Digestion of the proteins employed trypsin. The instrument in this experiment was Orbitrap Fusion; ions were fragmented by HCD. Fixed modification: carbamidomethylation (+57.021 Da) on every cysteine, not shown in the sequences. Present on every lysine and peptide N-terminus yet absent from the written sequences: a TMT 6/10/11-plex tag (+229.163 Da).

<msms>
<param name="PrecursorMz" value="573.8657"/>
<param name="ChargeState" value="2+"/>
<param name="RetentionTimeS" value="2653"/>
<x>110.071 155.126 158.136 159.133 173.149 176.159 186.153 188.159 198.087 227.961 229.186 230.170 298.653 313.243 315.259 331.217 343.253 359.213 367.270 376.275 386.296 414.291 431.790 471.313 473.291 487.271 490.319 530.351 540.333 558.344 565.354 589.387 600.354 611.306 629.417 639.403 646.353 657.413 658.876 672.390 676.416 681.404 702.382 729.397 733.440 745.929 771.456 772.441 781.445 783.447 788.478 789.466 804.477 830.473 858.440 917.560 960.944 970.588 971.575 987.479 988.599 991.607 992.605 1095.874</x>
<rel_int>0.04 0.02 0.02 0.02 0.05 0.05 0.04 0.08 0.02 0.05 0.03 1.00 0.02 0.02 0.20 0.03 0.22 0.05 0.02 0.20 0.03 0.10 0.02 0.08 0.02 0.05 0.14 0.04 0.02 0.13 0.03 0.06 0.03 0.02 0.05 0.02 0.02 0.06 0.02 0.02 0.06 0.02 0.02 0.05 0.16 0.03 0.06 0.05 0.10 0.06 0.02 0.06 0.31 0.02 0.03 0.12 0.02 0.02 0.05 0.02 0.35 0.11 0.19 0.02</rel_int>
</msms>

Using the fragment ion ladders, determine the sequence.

The precursor ion at m/z 573.8657 carries charge 2+, so its neutral mass is 1145.717 Da.

y series, reading in from the C-terminus, initial value water plus a proton (19.018):
y1 376.275: +357.257 = K(+229.16)
y2 490.319: +114.044 = N
y3 589.387: +99.068 = V
y4 676.416: +87.029 = S
y5 733.440: +57.024 = G
y6 804.477: +71.037 = A
From the end of the y ladder to the whole peptide (MH+): 342.25 = L/I with the terminal +229.16

From the N-terminus, the b series, with one proton (1.007) as its origin:
b1 343.253: +342.246 = L/I with the terminal +229.16
b2 414.291: +71.038 = A
b3 471.313: +57.022 = G
b4 558.344: +87.031 = S
b5 657.413: +99.069 = V
b6 771.456: +114.043 = N
Mass difference, last b ion to MH+ minus H2O: 357.26 = K(+229.16)

IAGSVNK, calculated mass 1145.717 Da, is the peptide that was matched. Telling L from I takes more than these masses.

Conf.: 99%
Assignments: y1 = 376.275; y2 = 490.319; y3 = 589.387; y4 = 676.416; y5 = 733.440; y6 = 804.477; b1 = 343.253; b2 = 414.291; b3 = 471.313; b4 = 558.344; b5 = 657.413; b6 = 771.456; y2-NH3 = 473.291; b4-H2O = 540.333; b5-H2O = 639.403; a1 = 315.259; a2 = 386.296; a4 = 530.351; a5 = 629.417; p-NH3^2 = 565.354; intact tag = 230.170